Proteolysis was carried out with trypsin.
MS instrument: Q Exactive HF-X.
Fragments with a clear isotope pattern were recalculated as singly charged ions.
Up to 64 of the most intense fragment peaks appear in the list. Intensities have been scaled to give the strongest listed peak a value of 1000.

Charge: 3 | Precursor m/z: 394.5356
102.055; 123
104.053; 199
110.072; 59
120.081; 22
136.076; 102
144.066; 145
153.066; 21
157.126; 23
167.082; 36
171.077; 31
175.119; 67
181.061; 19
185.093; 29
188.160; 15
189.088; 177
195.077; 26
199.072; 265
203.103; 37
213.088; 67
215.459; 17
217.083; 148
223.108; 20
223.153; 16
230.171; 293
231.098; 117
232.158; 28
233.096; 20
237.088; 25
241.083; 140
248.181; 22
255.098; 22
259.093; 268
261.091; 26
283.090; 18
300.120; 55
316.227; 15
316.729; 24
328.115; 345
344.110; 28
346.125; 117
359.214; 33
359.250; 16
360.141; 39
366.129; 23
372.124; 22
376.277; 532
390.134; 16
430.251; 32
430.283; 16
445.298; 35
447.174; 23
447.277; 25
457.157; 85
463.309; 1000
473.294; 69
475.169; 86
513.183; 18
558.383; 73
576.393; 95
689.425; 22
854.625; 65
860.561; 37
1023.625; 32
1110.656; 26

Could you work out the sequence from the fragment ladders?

Precursor at m/z 394.5356 and 3+, hence neutral mass 1180.585 Da.

y ions, from the C-terminus, starting at water plus a proton (19.018):
y1 376.277: +357.259 = K(+229.16)
y2 463.309: +87.032 = S
y3 576.393: +113.084 = L/I
Subtracting the last y ion from MH+: 605.20 = a stretch of undetermined residues

b ladder as read from the N-terminus, with a proton (1.007) as the base:
b2 217.083: +216.076 = a gap that may be D + T, or E + S (this step gives no order)
b3 346.125: +129.042 = E
b4 475.169: +129.044 = E

b 475.169 plus y 576.393 differs from the neutral mass plus two protons by 131.04 = M

These singly charged ions give only part of the sequence: {216.076}EEMLSK(tmt). I and L are not distinguished.

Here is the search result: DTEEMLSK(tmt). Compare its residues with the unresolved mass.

The gap of 216.076 is DT, calculated 216.075.
Total: 1180.585 Da calculated, 1180.585 Da from the precursor.

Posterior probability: 99%
Peak annotations:
102.06  Imm-E
104.05  Imm-M
189.09  a2
199.07  b2-H2O
203.10  internal TE-CO
213.09  internal TE-H2O
217.08  b2
223.15  y2-H2O²⁺
230.17  cleaved tag
231.10  internal TE
232.16  y2²⁺
233.10  internal EM-CO
241.08  internal EE-H2O
259.09  internal EE
261.09  internal EM
328.12  b3-H2O
346.13  b3
359.25  y1-NH3
360.14  internal TEE
372.12  internal EEM-H2O
376.28  y1
390.13  internal EEM
445.30  y2-H2O
447.17  a4
457.16  b4-H2O
463.31  y2
475.17  b4
558.38  y3-H2O
576.39  y3
689.43  y4-H2O